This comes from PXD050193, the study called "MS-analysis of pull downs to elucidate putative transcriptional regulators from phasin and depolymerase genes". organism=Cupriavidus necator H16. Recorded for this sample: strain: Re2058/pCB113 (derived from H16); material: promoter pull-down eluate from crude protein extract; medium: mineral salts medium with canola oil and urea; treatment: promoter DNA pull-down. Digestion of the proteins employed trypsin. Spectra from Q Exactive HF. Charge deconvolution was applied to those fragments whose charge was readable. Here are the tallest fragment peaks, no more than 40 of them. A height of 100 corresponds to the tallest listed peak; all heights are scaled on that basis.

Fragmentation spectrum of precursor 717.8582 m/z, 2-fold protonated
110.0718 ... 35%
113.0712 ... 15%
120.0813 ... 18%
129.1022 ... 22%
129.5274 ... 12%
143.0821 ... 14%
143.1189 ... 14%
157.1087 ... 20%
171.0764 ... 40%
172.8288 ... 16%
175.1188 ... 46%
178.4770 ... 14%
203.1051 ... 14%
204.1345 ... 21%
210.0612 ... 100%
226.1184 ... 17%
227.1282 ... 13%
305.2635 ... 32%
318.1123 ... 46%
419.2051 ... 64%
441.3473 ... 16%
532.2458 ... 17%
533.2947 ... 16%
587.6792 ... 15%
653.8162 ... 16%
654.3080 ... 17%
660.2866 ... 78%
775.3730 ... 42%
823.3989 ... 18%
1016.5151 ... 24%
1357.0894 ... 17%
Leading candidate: RFDQLDANRDGK - 0.90
Mods: none
Molecular formula: C59H95N21O21
Calculated monoisotopic mass: 1433.7011 Da
Intensity explained: 23%
Backbone bonds with an ion: 3 of 11
Protein: Ca2+ sensor (EF-Hand superfamily) (H16_A3531, Q0K5Y1)
Species: Cupriavidus necator
Labelled peaks: 204.1345 (y2 +GK) | 1016.5151 (y9) | 419.2051 (b3 +RFD) | 775.3730 (b6 +QLD) | 129.1022 (y1-H2O) | 120.0813 (imm. F)